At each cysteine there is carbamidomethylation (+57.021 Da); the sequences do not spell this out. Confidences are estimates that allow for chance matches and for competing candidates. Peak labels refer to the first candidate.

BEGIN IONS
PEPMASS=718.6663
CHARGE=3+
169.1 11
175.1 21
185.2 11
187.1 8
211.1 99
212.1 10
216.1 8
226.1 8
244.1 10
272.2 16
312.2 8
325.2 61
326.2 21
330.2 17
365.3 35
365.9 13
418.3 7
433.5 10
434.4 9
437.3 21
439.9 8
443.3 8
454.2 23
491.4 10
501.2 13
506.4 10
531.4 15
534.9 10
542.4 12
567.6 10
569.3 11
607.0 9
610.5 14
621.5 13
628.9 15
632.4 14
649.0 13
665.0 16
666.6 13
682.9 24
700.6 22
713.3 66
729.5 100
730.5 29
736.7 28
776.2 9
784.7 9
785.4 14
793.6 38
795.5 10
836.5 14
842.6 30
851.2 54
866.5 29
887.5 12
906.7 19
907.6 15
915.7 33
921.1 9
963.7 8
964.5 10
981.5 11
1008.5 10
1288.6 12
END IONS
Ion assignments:
175.1 y(1) +R
418.3 y(3) +NE
531.4 y(4) +L
632.4 y(5) +T
729.5 y(6) +P
365.3 y(6)^2
866.5 y(7) +H
981.5 y(8) +D
628.9 y(10)^2 +FK
736.7 y(12)^2 +SQ
793.6 y(13)^2 +N
851.2 y(14)^2 +D
915.7 y(15)^2 +E
649.0 y(16)^3 +N
211.1 b(2) +IN(-nh3)
325.2 b(3) +N
454.2 b(4) +E
569.3 b(5) +D
1288.6 b(11)
713.3 b(12)^2 +H
964.5 y(8)-NH3
491.4 y(8)^2 or y(12)^3
730.5 y(6) isotope
Likeliest peptide: IN(-nh3)NEDNSQFKDHPTLNER, probability 0.45; or INN(-nh3)EDNSQFKDHPTLNER, probability 0.25; or another sequence or form, probability 0.30
Measured neutral mass: 2152.977 Da

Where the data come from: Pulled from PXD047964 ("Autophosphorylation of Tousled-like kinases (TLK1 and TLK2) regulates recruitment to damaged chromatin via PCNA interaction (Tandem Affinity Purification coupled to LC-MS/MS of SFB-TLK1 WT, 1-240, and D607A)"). The analysed material came from Homo sapiens. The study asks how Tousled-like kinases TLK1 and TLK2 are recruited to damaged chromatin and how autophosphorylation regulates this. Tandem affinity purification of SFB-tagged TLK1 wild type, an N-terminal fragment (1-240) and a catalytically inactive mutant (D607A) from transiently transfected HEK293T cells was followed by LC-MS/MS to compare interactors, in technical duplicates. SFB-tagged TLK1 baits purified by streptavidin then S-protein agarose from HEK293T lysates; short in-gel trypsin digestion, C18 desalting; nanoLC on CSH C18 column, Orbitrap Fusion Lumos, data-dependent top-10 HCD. Sample details: strain: HEK293T; material: cells; treatment: tandem affinity purification with SFB-TLK1 bait; extract: streptavidin and S-protein affinity purified complexes. Proteolysis was carried out with trypsin. Acquired on Orbitrap Fusion Lumos. MS2 resolution: low (0.5 m/z tolerance).